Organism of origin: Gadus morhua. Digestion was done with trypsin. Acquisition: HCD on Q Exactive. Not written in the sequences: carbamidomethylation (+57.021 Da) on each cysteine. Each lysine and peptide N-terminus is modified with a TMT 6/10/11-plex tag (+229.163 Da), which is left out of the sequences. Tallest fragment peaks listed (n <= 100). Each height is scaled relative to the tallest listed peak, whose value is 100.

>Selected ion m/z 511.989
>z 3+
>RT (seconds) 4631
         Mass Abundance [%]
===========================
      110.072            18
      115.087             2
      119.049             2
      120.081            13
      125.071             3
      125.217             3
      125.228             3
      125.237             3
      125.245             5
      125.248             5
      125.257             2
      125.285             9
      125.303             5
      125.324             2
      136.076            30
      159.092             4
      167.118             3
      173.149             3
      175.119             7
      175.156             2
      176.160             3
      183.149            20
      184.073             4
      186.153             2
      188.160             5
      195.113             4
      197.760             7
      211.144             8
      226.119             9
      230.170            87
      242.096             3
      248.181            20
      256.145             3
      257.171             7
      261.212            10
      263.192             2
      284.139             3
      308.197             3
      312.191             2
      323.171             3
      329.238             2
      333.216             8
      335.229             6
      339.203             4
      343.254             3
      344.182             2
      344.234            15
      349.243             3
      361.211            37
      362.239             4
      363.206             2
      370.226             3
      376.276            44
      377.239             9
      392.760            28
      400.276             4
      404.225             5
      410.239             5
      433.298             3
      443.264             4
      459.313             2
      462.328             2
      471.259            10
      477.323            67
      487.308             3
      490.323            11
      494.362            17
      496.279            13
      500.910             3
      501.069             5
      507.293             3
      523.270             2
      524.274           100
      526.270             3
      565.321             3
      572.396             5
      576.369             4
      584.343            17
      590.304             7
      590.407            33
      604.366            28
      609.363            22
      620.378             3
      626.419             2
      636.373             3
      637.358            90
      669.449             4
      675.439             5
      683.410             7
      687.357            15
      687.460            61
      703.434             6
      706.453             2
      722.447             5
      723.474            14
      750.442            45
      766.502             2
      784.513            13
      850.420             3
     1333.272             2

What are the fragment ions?
y1 +K = 376.276, y2 +T = 477.323, y3 +L = 590.407, y4 +P = 687.460, y4++ = 344.234, y5 +P = 784.513, y5++ = 392.760, b1 +M = 361.211, b2 +Y = 524.274, b3 +I = 637.358, b4 +L = 750.442, y2-H2O = 459.313, y3-H2O = 572.396, y4-H2O = 669.449, y4-H2O++ = 335.229, y5-H2O = 766.502, a1 = 333.216, a2 = 496.279, a3 = 609.363, a4 = 722.447, internal PP-CO = 167.118, internal LP-CO = 183.149, internal PP = 195.113, internal LP = 211.144, internal LPP = 308.197, internal PLT = 312.191, imm Y = 136.076, whole tag = 230.170

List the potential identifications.
  MYILPPLTK (high)

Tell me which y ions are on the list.
y1, y2, y3, y4 and y5.

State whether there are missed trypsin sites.
No site was missed.

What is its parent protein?
XPG N-terminal domain-containing protein (A0A8C5BFX9), residues 112 to 120.

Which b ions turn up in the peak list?
b1, b2, b3 and b4.